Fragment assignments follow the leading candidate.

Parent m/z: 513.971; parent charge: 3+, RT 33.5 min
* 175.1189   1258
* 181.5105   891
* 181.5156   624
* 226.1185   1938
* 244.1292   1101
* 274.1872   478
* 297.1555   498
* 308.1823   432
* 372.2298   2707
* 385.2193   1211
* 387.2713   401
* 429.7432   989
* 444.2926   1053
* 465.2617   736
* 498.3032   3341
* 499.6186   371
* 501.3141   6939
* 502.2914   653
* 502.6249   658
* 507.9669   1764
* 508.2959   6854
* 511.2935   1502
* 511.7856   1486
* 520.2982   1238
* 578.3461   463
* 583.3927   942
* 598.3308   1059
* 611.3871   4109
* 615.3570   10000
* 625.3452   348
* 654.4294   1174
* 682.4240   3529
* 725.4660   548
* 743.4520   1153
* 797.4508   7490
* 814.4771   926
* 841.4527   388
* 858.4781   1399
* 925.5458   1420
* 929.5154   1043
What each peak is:
175.1189 → y1 +R
274.1872 → y2 +V
387.2713 → y3 +L
444.2926 → y4 +G
501.3141 → y5 +G
615.3570 → y6 +N
308.1823 → y6^2
743.4520 → y7 +K
372.2298 → y7^2
858.4781 → y8 +D
429.7432 → y8^2
929.5154 → y9 +A
465.2617 → y9^2
578.3461 → y11^2 +LL
385.2193 → b3 +RVE
498.3032 → b4 +L
611.3871 → b5 +L
682.4240 → b6 +A
797.4508 → b7 +D
925.5458 → b8 +K
520.2982 → b9^2 +N
598.3308 → y6-NH3
841.4527 → y8-NH3
511.2935 → b9-H2O^2
511.7856 → b9-NH3^2
625.3452 → b12-NH3^2
583.3927 → a5
654.4294 → a6
507.9669 → parent-H2O^3
508.2959 → parent-NH3^3
244.1292 → internal DK
Ranked matches: {"RVELLADKNGGLVR": "very high, 99%"}
Mods: none | Chemical formula: C66H118N22O20 | Monoisotopic mass: 1538.8893 Da | Explained intensity: 91% | Backbone bonds with an ion: 11 of 13 | From protein: glutaredoxin-dependent peroxiredoxin (CHLRE_02g080900v5, A8I7V2) | Residues: 151-164 | Precursor neutral mass: 1538.891 Da

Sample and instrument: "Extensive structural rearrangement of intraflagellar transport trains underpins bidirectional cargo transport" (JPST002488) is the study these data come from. Organism of origin: Chlamydomonas reinhardtii. Sample conditions: strain: CC-4422 (dhc1b-3, mt+); genotype: dhc1b-3 temperature-sensitive dynein-2 heavy chain mutant; material: cilia; treatment: 34 °C for 10 hours, in situ DSSO cross-linking; medium: Tris-acetate-phosphate (TAP); extract: DSSO cross-linked peptides, size exclusion chromatography fraction; fraction: SEC B12. Proteins were subjected to digestion with trypsin. MS instrument: Orbitrap Eclipse.